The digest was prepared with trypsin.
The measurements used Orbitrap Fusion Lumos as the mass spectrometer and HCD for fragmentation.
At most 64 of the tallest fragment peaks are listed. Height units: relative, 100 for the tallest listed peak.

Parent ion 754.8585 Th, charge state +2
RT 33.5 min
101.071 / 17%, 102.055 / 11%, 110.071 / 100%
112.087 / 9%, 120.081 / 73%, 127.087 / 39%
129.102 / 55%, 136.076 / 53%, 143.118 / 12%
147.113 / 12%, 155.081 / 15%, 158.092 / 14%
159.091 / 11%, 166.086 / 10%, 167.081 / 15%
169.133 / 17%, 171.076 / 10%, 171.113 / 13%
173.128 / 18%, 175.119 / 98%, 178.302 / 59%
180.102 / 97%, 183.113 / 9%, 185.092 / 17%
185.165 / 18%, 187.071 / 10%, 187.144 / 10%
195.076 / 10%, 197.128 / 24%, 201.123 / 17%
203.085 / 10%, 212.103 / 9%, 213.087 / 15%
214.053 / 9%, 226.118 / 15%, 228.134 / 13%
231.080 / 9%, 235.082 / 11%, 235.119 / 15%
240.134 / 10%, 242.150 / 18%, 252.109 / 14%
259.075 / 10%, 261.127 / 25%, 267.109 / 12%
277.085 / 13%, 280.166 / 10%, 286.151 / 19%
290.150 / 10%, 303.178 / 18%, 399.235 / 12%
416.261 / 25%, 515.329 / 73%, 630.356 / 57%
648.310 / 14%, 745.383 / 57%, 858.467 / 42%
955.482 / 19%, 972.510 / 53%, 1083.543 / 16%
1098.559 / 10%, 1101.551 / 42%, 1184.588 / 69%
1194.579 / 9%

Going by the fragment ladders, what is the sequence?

Converting the precursor at m/z 754.8585 (2+) to neutral mass gives 1507.702 Da.

y series from the C-terminal end, starting value H2O + H+ (19.018):
y1 175.119: +156.101 = R
y2 303.178: +128.059 = Q
y3 416.261: +113.083 = L/I
y4 515.329: +99.068 = V
y5 630.356: +115.027 = D
y6 745.383: +115.027 = D
y7 858.467: +113.084 = L/I
y8 972.510: +114.043 = N
y9 1101.551: +129.041 = E
Taking the last y ion from MH+ leaves 407.16 = unidentified residues

Result: {407.16}ENLDDVLQR, incomplete where a mass is shown. L = Leu or Ile.

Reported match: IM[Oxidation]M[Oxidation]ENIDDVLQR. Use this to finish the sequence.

- IM[Oxidation]M[Oxidation]: calculated 407.155, observed 407.16
The whole peptide comes to 1507.701 Da, against 1507.702 measured.

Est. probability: 0.99
Ions assigned: {"175.12": "y1", "303.18": "y2", "416.26": "y3", "515.33": "y4", "630.36": "y5", "745.38": "y6", "858.47": "y7", "972.51": "y8", "1101.55": "y9", "261.13": "b2", "158.09": "y1-NH3", "286.15": "y2-NH3", "399.24": "y3-NH3", "955.48": "y8-NH3", "1083.54": "y9-H2O", "1184.59": "y10-CH4SO", "197.13": "b2-CH4SO", "101.07": "immonium Q", "102.06": "immonium E", "112.09": "immonium R-NH3"}